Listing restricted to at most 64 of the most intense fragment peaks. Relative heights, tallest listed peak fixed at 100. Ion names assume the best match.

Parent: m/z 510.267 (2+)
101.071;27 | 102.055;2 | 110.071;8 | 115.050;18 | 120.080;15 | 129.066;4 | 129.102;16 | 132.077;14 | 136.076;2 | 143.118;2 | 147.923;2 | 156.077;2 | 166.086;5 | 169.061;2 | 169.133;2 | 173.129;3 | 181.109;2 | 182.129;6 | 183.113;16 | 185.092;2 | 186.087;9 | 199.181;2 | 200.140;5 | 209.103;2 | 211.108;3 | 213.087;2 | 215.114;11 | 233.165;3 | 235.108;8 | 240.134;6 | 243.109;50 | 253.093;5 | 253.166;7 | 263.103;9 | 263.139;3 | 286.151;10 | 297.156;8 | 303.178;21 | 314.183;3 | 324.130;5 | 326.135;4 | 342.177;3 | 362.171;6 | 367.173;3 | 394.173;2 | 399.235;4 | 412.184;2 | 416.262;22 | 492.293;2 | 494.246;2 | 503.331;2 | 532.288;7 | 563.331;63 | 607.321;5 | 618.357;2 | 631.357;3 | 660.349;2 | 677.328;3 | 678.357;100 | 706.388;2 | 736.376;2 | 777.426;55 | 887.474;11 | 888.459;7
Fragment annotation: immonium Q = 101.07, b2 = 115.05, immonium F = 120.08, y2-H2O = 129.07, internal GQ = 186.09, a3 = 215.11, internal DF-CO = 235.11, b3 = 243.11, internal DF = 263.10, y3-NH3 = 286.15, y3 = 303.18, a4 = 314.18, b4 = 342.18, internal VDF = 362.17, y4-NH3 = 399.24, y4 = 416.26, internal DFIR = 532.29, y5 = 563.33, y6-H2O = 660.35, y6 = 678.36, y7 = 777.43, y8-H2O = 887.47, y8-NH3 = 888.46
Best match: GGQVDFIRGA
Assignment confidence: near certain
Molecular formula: C44H70N14O14
Monoisotopic mass: 1018.5196 Da
Intensity explained: 73%
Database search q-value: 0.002
Protein's organism: Caenorhabditis elegans
Precursor neutral mass: 1018.519 Da
Stretches of unproven order: R8-A10

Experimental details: The sample comes from Caenorhabditis elegans. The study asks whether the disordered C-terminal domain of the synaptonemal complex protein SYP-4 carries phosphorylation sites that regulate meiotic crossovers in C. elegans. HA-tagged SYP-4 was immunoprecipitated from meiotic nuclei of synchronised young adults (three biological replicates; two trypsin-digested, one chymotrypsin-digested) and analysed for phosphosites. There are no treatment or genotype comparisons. Sample details: strain: syp-4::ha(ie29); gfp::cosa-1(meIs8); genotype: HA-tagged SYP-4, GFP-tagged COSA-1; material: meiotic nuclei from germline; time: young adult (48 hours after L1); medium: peptone-enriched nematode growth medium with E. coli OP50; treatment: bait: anti-HA antibody (SYP-4::HA); extract: anti-HA immunoprecipitation, in-gel digestion. Protease for the digest: chymotrypsin.